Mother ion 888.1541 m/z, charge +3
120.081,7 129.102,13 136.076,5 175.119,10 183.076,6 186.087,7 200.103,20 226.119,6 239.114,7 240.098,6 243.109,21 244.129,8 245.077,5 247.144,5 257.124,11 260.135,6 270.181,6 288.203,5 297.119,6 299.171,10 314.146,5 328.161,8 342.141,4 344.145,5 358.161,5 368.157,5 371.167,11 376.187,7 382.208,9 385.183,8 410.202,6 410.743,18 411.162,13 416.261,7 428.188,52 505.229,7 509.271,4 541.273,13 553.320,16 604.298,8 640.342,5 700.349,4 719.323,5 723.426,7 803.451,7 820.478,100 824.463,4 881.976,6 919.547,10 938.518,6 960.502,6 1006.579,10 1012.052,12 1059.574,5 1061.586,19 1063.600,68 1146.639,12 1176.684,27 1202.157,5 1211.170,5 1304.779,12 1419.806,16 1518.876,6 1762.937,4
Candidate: [+43.0058]-AQQGIVFLDEVDKIGSVPGIHQLR
P(correct): 99%
Lower-ranked matches: none
PTMs: carbamylation on the N-terminus
Monoisotopic mass: 2661.4238 Da
Matched intensity: 79%
Protein match: ATP-dependent clpX-like chaperone, mitochondrial (CLPX, O76031)
Location: 350-373
Taxon: Homo sapiens
Neutral mass: 2661.440 Da
Labelled peaks: 120.081 = immonium F; 175.119 = y1; 186.087 = int. QG; 243.109 = b2; 244.129 = int. DK; 245.077 = int. DE; 247.144 = int. VF; 257.124 = int. QQ; 270.181 = int. GIV; 288.203 = y2; 299.171 = int. QGI; 314.146 = int. QQG; 344.145 = int. DEV; 358.161 = int. LDE; 371.167 = b3; 376.187 = int. FLD; 410.743 = y7++; 411.162 = b4-NH3; 416.261 = y3; 428.188 = b4; 505.229 = int. FLDE; 541.273 = b5; 553.320 = y4; 640.342 = b6; 723.426 = y6; 803.451 = y7-NH3; 820.478 = y7; 824.463 = y15++; 881.976 = y16++; 919.547 = y8; 938.518 = y17++; 1006.579 = y9; 1012.052 = y18++; 1061.586 = y19++; 1063.600 = y10; 1146.639 = y21++; 1176.684 = y11; 1202.157 = y22-NH3++; 1304.779 = y12; 1419.806 = y13; 1518.876 = y14; 1762.937 = y16

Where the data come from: Species of origin: Homo sapiens. Recorded for this sample: clinical group: histologically normal; time: fetal; material: testis; extract: basic reversed-phase peptide fractionation; method: basic reversed-phase fractionation, LTQ Orbitrap Elite; fraction: 19. Cleavage enzyme: trypsin. Precursor fragmentation: HCD.